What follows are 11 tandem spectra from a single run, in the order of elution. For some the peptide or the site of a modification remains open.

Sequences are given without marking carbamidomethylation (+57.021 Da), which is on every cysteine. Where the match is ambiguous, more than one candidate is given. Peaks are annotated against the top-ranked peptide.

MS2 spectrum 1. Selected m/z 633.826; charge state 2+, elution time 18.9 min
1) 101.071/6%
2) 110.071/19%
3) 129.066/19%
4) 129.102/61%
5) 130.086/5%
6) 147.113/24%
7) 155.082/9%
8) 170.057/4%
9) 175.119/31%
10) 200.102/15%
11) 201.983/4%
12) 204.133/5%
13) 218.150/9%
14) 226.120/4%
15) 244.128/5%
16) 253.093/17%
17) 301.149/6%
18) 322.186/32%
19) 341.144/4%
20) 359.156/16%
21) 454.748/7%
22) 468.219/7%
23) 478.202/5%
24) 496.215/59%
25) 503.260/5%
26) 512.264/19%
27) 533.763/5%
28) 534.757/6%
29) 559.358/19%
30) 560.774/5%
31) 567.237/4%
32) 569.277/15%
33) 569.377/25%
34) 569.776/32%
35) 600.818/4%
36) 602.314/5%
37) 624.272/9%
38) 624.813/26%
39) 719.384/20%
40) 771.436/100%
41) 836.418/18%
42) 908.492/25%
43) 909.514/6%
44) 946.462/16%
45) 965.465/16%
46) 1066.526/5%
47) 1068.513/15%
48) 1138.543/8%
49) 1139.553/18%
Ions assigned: no assignments
Peptide call: none found
Measured neutral mass: 1265.637 Da

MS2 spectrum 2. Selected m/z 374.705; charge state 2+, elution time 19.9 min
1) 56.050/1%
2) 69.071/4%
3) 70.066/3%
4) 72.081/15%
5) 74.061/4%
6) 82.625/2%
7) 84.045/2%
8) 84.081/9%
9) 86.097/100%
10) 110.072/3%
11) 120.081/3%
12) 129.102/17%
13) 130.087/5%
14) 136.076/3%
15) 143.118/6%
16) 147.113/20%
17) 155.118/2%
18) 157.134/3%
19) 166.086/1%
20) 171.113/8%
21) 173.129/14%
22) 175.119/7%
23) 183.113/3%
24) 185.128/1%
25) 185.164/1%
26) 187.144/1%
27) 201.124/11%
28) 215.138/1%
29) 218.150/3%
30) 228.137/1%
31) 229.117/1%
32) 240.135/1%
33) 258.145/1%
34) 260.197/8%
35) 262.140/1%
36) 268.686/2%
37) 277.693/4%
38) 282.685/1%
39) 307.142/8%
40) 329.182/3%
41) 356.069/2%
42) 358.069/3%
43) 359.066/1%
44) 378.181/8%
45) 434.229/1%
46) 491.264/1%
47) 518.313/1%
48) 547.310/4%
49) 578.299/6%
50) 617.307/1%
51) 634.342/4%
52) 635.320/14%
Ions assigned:
ion	m/z
imm K-NH3	84.081
imm L/I	86.097
y(1)-H2O	129.102
y(1)-NH3	130.087
a(2)	143.118
y(1)	147.113
int IA-CO	157.134
b(2)	171.113
int SI-CO	173.129
int SI-H2O	183.113
int IA	185.128
int SI	201.124
b(3)-H2O	240.135
b(3)	258.145
y(2)	307.142
int GSIA	329.182
y(3)	378.181
y(4)	491.264
y(5)	578.299
y(6)-H2O	617.307
y(6)	635.320
Peptide call: IGSIACK - fairly confident
Elemental formula: C31H57N9O10S; Share of listed intensity explained: 72%; Measured neutral mass: 747.395 Da

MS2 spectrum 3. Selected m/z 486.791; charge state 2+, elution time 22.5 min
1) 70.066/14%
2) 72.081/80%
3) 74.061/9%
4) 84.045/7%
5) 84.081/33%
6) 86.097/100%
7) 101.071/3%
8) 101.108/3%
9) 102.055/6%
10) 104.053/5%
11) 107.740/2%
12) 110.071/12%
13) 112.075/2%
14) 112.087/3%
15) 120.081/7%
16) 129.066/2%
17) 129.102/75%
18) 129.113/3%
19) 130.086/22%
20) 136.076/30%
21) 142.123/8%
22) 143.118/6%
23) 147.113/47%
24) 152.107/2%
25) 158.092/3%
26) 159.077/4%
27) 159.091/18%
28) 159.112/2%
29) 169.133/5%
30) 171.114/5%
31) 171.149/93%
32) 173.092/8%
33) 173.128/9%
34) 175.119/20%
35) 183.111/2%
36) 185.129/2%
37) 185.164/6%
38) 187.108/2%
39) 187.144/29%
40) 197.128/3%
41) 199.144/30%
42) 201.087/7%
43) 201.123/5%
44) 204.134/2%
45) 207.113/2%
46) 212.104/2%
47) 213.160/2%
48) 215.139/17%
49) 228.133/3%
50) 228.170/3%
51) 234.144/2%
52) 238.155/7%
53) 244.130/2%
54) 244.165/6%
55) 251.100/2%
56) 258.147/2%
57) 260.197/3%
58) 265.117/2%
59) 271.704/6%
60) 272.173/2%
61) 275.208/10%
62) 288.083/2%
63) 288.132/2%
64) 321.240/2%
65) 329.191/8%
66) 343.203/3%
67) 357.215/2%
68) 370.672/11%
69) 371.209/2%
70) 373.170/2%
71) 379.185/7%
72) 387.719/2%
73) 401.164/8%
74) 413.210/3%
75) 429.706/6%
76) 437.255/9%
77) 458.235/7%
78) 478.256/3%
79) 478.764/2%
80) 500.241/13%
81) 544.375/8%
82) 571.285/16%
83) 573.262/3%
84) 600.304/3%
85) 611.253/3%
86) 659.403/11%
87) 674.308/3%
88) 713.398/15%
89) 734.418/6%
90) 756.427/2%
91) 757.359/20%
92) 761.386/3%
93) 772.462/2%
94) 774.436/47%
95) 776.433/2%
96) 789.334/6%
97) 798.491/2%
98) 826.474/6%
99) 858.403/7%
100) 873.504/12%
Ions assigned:
ion	m/z
imm V	72.081
imm K-NH3	84.081
imm L/I	86.097
imm K	101.108
y(1)-H2O	129.102
y(1)-NH3	130.086
int GL-CO	143.118
y(1)	147.113
int GL	171.114
a(2)	171.149
int LV-CO	185.164
b(2)	199.144
int LV	213.160
int VK	228.170
y(2)	275.208
int DDG	288.083
y(7)++	387.719
int DDGL	401.164
y(8)++	437.255
y(6)	659.403
y(7)-H2O	756.427
y(7)	774.436
b(8)	826.474
y(8)	873.504
Peptide call: VVDDGLVKK - leaning
Measured neutral mass: 971.567 Da

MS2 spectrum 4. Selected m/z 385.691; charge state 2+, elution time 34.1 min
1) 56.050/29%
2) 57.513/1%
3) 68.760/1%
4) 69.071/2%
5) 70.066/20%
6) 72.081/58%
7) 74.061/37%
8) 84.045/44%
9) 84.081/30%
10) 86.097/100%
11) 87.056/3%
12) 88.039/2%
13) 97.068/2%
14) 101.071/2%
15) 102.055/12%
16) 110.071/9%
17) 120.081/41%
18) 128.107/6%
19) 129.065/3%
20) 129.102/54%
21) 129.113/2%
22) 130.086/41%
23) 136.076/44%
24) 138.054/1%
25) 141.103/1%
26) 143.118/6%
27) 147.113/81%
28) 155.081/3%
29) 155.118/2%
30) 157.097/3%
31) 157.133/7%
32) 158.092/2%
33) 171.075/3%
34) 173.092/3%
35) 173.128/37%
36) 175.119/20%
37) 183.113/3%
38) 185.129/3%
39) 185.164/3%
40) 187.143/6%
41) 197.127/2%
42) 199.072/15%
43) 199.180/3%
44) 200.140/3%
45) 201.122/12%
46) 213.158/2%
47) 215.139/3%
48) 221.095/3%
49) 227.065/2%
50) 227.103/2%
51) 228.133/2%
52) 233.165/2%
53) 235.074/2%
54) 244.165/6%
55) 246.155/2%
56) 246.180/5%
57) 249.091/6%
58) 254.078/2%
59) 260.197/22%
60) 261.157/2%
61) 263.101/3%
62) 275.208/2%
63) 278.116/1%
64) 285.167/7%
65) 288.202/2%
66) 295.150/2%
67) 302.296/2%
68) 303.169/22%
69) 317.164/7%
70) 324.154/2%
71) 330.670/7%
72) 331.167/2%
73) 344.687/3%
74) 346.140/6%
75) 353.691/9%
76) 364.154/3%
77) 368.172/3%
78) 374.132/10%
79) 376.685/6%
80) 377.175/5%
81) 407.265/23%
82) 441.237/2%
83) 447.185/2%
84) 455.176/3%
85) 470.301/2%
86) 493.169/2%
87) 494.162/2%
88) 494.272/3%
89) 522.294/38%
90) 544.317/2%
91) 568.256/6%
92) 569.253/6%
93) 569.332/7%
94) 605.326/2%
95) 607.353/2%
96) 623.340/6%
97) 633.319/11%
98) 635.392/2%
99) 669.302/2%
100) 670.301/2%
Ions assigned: no assignments
Peptide call: none found
Measured neutral mass: 769.367 Da

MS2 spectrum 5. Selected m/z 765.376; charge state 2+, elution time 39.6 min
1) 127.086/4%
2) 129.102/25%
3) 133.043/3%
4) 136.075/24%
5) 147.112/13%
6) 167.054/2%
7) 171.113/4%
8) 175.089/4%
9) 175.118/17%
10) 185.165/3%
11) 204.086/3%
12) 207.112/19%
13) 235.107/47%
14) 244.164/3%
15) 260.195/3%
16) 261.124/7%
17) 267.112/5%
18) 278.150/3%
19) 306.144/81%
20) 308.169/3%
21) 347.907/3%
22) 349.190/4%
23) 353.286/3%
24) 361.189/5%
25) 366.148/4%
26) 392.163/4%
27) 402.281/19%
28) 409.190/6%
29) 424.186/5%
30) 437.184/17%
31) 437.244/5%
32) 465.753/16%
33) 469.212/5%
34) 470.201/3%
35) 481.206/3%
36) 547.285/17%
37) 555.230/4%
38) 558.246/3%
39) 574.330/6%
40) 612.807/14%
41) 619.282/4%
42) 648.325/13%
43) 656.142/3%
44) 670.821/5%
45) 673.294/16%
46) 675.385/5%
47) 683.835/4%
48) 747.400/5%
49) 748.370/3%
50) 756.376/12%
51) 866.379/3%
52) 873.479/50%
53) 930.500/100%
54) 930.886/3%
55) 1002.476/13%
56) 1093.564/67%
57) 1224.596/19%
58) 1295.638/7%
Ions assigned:
ion	m/z
imm Y	136.075
y(1)	175.118
a(2)	207.112
b(2)	235.107
a(3)	278.150
b(3)	306.144
int AMY	366.148
y(3)	402.281
a(4)	409.190
b(4)	437.184
y(8)++	437.244
y(9)++	465.753
y(10)++	547.285
y(5)	574.330
y(11)++	612.807
y(12)++	648.325
y(6)	675.385
y(13)++	683.835
parent-H2O++	756.376
y(8)	873.479
y(9)	930.500
y(10)	1093.564
y(11)	1224.596
y(12)	1295.638
Peptide call: YAAMYGPTTGDKVR - confident
Elemental formula: C67H104N18O21S; Share of listed intensity explained: 76%; Measured neutral mass: 1528.737 Da

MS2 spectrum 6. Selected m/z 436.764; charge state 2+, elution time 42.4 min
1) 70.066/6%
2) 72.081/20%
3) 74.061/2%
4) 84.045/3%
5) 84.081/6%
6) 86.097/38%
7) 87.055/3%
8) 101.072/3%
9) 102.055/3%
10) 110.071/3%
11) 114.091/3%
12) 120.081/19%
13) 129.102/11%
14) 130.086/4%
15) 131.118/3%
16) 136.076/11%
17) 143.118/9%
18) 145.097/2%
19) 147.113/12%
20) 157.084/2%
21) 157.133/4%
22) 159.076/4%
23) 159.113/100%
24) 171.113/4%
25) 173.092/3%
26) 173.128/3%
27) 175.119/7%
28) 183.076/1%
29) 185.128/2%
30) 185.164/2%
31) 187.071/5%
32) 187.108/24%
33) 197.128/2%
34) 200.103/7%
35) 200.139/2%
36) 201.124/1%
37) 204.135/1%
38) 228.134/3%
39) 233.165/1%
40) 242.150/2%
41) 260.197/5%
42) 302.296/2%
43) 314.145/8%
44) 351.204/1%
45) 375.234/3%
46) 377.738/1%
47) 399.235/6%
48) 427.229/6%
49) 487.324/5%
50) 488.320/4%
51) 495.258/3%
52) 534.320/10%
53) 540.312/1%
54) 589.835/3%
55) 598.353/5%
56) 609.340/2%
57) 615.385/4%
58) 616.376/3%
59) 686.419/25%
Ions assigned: no assignments
Peptide call: unassigned
Measured neutral mass: 871.513 Da

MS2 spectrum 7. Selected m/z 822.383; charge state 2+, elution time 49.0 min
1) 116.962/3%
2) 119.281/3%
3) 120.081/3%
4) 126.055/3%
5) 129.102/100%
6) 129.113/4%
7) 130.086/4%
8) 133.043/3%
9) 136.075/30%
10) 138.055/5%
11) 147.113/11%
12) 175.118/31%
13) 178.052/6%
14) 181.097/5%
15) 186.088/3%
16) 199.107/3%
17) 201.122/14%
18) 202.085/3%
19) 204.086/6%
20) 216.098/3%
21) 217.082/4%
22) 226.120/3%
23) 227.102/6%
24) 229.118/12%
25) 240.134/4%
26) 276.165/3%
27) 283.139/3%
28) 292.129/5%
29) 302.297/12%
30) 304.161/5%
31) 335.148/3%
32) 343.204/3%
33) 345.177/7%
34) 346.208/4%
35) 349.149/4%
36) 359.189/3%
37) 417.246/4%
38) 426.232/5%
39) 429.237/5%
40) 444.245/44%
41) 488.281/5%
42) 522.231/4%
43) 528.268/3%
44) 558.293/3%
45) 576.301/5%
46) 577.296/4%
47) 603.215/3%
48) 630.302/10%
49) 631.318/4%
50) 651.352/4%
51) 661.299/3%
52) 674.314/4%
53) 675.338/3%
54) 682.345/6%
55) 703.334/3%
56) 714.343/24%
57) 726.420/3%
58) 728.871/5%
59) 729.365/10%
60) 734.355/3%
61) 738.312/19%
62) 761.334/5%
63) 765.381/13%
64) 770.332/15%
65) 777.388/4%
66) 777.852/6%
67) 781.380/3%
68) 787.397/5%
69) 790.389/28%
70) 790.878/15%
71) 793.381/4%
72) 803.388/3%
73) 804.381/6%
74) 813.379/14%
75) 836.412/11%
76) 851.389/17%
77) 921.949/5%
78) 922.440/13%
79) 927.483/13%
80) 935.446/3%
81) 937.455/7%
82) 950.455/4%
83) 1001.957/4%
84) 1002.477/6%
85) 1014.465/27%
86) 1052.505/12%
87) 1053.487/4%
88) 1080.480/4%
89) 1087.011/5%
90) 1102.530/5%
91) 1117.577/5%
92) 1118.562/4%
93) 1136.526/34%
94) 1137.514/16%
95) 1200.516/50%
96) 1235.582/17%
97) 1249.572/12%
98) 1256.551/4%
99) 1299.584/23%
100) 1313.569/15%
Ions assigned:
ion	m/z
imm R	129.113
imm Y	136.075
y(1)	175.118
b(2)	217.082
y(2)	304.161
b(3)	345.177
b(4)-H2O	426.232
b(4)	444.245
y(4)	522.231
b(6)	630.302
y(12)-CH4SO++	682.345
y(12)++	714.343
y(6)	738.312
y(7)-CH4SO	787.397
parent-H2O++	813.379
y(7)	851.389
y(8)-CH4SO	950.455
y(8)	1014.465
y(10)-CH4SO	1136.526
y(10)	1200.516
y(11)-CH4SO	1235.582
y(11)	1299.584
Peptide call: SEKVGEYISEAM(+15.99)ER - confident
Elemental formula: C68H110N18O27S; Share of listed intensity explained: 40%; Measured neutral mass: 1642.751 Da

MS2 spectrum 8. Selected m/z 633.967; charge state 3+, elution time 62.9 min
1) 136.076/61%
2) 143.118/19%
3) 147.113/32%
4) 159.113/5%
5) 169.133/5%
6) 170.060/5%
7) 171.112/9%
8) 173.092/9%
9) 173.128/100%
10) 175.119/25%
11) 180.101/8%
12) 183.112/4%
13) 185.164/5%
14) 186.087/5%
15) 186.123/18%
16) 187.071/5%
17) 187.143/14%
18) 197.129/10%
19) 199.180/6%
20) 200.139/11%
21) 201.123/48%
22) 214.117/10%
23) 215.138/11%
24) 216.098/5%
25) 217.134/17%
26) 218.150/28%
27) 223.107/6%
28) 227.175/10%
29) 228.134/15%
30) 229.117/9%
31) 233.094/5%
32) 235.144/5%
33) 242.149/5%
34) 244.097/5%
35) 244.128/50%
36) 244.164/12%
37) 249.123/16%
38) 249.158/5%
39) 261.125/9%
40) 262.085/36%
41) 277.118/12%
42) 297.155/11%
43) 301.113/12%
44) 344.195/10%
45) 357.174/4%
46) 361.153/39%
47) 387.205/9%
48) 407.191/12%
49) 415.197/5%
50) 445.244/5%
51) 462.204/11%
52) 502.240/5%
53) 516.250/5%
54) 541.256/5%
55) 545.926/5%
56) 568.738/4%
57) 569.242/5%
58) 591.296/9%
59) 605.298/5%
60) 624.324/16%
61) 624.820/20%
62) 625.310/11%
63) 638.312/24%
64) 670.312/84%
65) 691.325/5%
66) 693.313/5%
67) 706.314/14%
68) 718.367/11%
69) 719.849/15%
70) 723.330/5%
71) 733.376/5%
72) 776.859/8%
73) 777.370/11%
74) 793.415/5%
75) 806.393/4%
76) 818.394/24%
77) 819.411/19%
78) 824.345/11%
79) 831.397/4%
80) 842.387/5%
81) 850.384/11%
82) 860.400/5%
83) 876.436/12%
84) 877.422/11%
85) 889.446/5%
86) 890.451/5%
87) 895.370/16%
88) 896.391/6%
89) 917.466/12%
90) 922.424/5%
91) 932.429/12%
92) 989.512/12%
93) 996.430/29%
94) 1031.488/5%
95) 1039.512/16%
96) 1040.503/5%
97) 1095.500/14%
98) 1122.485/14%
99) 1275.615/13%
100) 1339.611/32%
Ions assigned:
ion	m/z
y(1)	147.113
a(2)	173.128
b(2)-H2O	183.112
y(2)-H2O	200.139
b(2)	201.123
y(2)	218.150
int VPF	344.195
int M(+15.99)NV	361.153
int PFVT	445.244
b(4)	462.204
y(12)-CH4SO++	638.312
y(12)++	670.312
y(6)-NH3	706.314
y(13)++	719.849
y(6)	723.330
y(14)++	776.859
y(15)++	850.384
y(8)	895.370
y(9)-CH4SO	932.429
y(9)	996.430
y(10)	1095.500
y(12)-CH4SO	1275.615
y(12)	1339.611
Peptide call: SLM(+15.99)NVPFVTGDKDM(+15.99)DAK - confident
Elemental formula: C80H130N20O29S2; Share of listed intensity explained: 41%; Measured neutral mass: 1898.879 Da

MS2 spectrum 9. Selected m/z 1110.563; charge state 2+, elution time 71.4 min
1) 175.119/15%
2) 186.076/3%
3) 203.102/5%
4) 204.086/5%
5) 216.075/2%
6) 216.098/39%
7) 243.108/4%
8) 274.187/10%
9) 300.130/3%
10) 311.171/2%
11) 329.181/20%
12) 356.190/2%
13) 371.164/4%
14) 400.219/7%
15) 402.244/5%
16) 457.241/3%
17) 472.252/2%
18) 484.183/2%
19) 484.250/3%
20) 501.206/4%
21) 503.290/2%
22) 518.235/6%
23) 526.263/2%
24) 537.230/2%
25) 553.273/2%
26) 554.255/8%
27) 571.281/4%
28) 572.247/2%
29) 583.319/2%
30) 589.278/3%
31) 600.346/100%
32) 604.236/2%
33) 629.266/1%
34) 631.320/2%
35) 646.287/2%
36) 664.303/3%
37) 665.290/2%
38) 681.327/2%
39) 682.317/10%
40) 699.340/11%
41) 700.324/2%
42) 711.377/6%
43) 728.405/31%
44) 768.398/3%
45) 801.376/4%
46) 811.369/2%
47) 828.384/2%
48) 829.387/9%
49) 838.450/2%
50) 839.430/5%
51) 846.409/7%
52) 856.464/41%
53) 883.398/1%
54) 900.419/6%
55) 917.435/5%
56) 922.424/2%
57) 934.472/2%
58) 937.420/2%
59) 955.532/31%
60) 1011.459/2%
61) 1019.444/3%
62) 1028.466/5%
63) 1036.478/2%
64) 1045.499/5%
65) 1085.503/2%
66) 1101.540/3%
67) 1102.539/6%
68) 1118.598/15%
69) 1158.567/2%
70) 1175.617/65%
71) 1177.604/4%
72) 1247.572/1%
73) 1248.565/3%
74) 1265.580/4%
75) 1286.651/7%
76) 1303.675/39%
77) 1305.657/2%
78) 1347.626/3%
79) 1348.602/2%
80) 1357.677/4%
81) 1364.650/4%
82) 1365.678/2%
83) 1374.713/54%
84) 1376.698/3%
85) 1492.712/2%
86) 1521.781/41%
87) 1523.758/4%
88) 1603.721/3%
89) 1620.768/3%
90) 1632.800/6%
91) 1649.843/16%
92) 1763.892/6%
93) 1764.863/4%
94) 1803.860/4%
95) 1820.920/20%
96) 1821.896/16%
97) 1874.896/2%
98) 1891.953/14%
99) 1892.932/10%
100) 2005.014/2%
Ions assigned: no assignments
Peptide call: no confident match
Measured neutral mass: 2219.111 Da

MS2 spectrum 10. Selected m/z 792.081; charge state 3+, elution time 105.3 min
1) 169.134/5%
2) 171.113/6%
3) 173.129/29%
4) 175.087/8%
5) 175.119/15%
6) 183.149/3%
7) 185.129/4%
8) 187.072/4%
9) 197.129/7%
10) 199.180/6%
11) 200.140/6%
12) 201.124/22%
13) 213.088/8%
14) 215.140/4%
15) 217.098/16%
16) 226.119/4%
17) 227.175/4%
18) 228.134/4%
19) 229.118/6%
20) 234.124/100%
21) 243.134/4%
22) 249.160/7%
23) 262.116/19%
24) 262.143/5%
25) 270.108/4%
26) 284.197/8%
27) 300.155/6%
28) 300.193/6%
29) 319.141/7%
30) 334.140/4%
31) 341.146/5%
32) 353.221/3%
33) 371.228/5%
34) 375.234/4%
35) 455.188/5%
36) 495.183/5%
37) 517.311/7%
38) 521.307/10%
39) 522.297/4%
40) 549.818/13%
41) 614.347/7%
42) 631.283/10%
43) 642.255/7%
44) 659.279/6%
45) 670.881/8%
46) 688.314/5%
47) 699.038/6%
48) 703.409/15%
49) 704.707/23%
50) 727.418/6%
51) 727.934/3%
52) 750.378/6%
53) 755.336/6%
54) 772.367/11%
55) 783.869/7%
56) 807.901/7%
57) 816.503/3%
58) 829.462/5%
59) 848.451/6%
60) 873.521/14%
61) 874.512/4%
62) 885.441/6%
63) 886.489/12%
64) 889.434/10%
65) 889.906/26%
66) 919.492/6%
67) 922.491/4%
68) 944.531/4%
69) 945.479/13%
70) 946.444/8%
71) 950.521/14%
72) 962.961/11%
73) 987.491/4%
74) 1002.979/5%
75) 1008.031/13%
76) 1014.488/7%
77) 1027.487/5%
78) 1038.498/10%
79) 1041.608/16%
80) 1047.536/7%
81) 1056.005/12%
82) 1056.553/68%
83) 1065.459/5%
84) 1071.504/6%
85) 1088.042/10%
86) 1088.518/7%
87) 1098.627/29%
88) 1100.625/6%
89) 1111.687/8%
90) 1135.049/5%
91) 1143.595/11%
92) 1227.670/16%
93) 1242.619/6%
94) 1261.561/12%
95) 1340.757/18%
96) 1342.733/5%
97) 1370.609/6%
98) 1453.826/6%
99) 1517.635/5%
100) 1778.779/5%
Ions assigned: no assignments
Peptide call: not identified
Measured neutral mass: 2373.221 Da

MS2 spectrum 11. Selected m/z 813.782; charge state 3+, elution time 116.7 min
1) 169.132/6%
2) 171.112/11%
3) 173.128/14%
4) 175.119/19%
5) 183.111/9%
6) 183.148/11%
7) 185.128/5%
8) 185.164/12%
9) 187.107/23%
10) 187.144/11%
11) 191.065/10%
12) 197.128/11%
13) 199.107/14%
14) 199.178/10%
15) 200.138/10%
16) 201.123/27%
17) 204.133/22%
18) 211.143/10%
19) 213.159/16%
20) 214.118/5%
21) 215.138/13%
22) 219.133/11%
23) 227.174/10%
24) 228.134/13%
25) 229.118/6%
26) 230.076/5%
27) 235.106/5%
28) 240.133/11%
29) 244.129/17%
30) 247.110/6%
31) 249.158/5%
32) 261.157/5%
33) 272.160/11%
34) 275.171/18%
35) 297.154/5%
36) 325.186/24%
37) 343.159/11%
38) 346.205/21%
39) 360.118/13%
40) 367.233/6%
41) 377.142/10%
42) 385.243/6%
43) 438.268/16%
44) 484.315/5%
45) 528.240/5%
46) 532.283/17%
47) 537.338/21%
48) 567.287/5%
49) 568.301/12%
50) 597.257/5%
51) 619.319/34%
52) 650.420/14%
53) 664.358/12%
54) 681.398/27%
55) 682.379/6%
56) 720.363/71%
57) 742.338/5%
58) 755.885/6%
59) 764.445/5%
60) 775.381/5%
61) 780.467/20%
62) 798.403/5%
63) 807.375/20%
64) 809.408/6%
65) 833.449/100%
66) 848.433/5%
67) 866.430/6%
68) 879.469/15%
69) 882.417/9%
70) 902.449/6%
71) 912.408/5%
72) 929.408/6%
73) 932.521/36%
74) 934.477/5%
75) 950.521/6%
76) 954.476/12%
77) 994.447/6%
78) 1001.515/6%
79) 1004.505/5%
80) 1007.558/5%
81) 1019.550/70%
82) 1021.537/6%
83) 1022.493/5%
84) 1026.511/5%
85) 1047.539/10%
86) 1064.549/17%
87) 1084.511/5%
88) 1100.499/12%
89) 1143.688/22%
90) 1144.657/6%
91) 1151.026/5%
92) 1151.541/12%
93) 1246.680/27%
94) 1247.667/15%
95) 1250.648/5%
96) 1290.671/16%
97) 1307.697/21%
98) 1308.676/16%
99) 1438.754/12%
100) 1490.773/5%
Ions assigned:
ion	m/z
int VP-CO	169.132
int GL	171.112
int LS-CO	173.128
int LS-H2O	183.111
int PL-CO	183.148
int LV-CO	185.164
y(2)-NH3	187.107
int LT-CO	187.144
int VP	197.128
int LN-CO	200.138
int LS	201.123
y(2)	204.133
int PL	211.143
int LV	213.159
int LT	215.138
int LN	228.134
int ND	230.076
b(3)	244.129
y(3)	275.171
int PLN	325.186
int IND	343.159
y(4)	346.205
int GVPL	367.233
int PLNL	438.268
y(5)	532.283
int PLNLV	537.338
b(6)	568.301
y(6)	619.319
int PLNLVI	650.420
b(7)-NH3	664.358
b(7)	681.398
y(7)	720.363
b(8)	780.467
y(8)	833.449
y(9)	932.521
y(10)	1019.550
y(13)	1246.680
b(14)-NH3	1290.671
b(14)	1307.697
b(16)-NH3	1490.773
Peptide call: SGVPLNLVINDAGGLSVLTSWAAGK - confident
Elemental formula: C109H179N29O34; Share of listed intensity explained: 63%; Measured neutral mass: 2438.324 Da

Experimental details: The peptides come from proteins digested with trypsin.